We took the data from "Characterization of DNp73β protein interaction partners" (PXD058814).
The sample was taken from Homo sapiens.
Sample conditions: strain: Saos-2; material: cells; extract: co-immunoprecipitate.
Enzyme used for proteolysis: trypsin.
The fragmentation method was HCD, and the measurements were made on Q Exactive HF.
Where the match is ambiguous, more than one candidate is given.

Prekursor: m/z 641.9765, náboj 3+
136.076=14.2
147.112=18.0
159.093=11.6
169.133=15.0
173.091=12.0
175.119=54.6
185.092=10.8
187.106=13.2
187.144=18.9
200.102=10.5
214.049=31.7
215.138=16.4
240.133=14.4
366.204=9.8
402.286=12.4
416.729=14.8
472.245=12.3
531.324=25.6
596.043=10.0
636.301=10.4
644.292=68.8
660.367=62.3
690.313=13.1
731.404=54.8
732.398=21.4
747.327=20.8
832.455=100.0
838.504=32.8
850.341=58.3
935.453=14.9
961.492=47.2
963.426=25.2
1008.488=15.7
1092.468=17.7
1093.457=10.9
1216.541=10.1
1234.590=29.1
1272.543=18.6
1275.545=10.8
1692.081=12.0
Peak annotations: y1 +R = 175.119 | y3 +VK = 402.286 | y4 +E = 531.324 | y5 +E = 660.367 | y6 +A = 731.404 | y6++ = 366.204 | y7 +T = 832.455 | y7++ = 416.729 | y8 +E = 961.492 | b6 = 690.313 | b7 +G = 747.327 | b8 +C = 850.341 | b9 +L = 963.426 | b10 +E = 1092.468 | y8-H2O++ = 472.245 | p-NH3+++ = 636.301 | internal TA = 173.091 | internal SV = 187.106
Ranked matches: {"KMEDSVGCLETAEEVKR": "99%"}
Formula: C78H134N22O30S2
Explained intensity: 58%
Cleavages seen: 10 of 16
Organism: Homo sapiens